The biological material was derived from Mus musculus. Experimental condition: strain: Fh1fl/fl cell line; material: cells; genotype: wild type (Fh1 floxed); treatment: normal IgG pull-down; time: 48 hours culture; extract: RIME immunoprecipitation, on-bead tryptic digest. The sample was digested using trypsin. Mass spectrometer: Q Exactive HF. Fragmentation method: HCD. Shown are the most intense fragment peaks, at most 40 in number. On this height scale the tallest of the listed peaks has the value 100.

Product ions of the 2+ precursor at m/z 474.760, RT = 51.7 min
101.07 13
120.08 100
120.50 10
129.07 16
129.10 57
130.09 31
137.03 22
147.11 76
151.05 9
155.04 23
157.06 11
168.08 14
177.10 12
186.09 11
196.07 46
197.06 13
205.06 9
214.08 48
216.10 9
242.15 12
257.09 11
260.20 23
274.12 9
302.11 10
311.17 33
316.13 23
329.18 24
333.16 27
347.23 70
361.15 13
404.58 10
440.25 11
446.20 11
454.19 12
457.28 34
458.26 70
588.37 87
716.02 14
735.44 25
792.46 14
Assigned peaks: 147.11 is y1, 260.20 is y2, 347.23 is y3, 588.37 is y5, 735.44 is y6, 792.46 is y7, 157.06 is b1, 214.08 is b2, 361.15 is b3, 129.10 is y1-18, 130.09 is y1-17, 457.28 is y4-18, 458.26 is y4-17, 196.07 is b2-18, 197.06 is b2-17, 129.07 is a1, 186.09 is a2, 333.16 is a3, 216.10 is internal QS, 242.15 is internal IQ, 311.17 is internal IQS-18, 329.18 is internal IQS, 101.07 is imm(Q), 120.08 is imm(F)
Leading candidate: (ac)-NGFIQSLK, probability 85%
Mods: acetylation on the N-terminus; Calculated mass: 947.5076 Da; Bonds covered: 6 of 7; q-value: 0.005; From protein: Immunoglobulin G-binding protein A (spa, P38507); Organism: Staphylococcus aureus; Precursor neutral mass: 947.505 Da; Order not fixed by the main ion series: I4-Q5